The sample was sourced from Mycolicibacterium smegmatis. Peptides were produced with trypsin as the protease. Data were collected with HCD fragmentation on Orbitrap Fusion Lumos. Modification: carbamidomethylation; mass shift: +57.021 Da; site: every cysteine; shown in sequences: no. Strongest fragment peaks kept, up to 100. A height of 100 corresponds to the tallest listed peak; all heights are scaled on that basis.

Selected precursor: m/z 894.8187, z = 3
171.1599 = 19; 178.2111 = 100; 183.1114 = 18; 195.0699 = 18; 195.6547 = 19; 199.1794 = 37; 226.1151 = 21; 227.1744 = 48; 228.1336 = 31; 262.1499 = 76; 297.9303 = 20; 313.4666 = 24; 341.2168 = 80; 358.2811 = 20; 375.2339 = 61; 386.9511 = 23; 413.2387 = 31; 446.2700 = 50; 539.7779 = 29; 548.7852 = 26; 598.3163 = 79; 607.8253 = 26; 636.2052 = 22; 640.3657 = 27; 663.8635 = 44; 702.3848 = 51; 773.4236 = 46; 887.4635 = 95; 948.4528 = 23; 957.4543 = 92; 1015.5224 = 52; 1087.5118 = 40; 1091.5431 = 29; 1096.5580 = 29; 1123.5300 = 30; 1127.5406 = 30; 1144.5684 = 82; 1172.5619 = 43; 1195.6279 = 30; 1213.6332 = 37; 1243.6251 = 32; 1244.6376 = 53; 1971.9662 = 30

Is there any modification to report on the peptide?
No, there is none to report.

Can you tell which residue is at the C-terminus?
Arginine (R)

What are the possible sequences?
IIADINSQGTTVLLVEQNAQQALSR
Reliability: secure, 99%

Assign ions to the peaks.
199.1794 -> a2, 227.1744 -> b2, 228.1336 -> IN internal, 262.1499 -> y2, 375.2339 -> y3, 413.2387 -> b4, 446.2700 -> y4, 640.3657 -> b6, 702.3848 -> y6, 773.4236 -> y7, 887.4635 -> y8, 1015.5224 -> y9, 1096.5580 -> b11-H2O, 1127.5406 -> y10-NH3, 1144.5684 -> y10, 1195.6279 -> b12-H2O, 1213.6332 -> b12, 1243.6251 -> y11

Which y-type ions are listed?
y2, y3, y4, y6, y7, y8, y9, y10 and y11.

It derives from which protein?
Branched-chain amino acid ABC transporter ATP-binding protein (MSMEG_3251, A0QXC4), residues 189 to 213 (shared; other genes: 1).

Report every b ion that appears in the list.
b2, b4, b6 and b12.